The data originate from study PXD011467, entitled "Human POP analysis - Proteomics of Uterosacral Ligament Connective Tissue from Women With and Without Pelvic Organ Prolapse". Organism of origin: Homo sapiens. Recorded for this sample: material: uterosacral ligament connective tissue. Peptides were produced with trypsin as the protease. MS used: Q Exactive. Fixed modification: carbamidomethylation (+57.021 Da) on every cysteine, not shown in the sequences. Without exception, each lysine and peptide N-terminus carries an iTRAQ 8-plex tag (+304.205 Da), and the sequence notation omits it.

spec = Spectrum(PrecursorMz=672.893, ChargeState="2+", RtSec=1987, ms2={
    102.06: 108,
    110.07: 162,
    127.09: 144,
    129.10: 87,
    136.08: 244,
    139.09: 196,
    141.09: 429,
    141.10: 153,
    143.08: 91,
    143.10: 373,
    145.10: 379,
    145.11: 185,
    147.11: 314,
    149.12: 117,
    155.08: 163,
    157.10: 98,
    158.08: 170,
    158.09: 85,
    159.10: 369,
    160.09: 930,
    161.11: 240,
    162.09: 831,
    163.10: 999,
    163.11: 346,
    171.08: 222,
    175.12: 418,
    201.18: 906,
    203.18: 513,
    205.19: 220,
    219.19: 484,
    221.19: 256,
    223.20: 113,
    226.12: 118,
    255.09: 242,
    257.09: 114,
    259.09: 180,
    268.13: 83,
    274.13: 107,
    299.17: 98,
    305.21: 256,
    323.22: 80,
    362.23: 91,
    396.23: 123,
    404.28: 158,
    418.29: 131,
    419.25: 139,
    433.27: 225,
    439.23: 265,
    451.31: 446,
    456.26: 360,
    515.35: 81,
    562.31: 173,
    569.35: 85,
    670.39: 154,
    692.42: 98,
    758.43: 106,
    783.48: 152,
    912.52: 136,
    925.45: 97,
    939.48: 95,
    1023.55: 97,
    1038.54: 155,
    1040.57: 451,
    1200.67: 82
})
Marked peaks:
imm. E 102.06
y1-NH3 158.09
y1 175.12
b1 433.27
y4-NH3 439.23
y4 456.26
b2 562.31
y5 569.35
y6 670.39
b4-H2O 758.43
y7 783.48
y8 912.52
Hits: {"QEITLPPSR": "90%"}
Modified residues: only the fixed ones | Molecular formula: C52[13C]7H101N16[15N]O18 | Calculated mass: 1343.7716 Da | Matched intensity: 15% | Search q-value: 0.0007 | Source protein: Cell surface glycoprotein MUC18 (MCAM, P43121) | Protein's organism: Homo sapiens | Neutral mass: 1343.771 Da